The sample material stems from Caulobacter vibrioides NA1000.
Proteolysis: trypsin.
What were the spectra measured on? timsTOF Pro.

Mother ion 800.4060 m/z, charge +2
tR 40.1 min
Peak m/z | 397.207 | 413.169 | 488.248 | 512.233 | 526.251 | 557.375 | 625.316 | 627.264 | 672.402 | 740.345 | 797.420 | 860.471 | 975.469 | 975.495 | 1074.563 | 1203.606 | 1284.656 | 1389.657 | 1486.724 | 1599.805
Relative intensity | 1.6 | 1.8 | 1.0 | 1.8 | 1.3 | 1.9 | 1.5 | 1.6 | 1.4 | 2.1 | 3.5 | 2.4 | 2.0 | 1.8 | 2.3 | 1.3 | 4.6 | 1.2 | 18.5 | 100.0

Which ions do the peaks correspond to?
1599.805 (prec), 1486.724 (y14), 860.471 (y8), 1074.563 (y10), 740.345 (b7), 557.375 (y5), 512.233 (internal-PGEEV), 975.495 (y9), 413.169 (internal-PGEE), 397.207 (b4), 627.264 (internal-PGEEVD), 625.316 (b6), 672.402 (y6), 1203.606 (y11), 526.251 (b5), 1389.657 (y13), 488.248 (y9++)

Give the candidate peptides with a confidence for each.
IPGEEVDGMDVIAVR (prob. 99%)

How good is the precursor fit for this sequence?
Expected m/z 800.4060; deviation 0.0 ppm.

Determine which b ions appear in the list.
b4, b5, b6 and b7.

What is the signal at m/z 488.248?
For m/z 488.248, the assignment is y9++: the last 9 residues (DGMDVIAVR), charge 2+.

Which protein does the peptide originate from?
Pyruvate dehydrogenase E1 component subunit alpha (pdhA, A0A0H3C8U6), residues 220 to 234.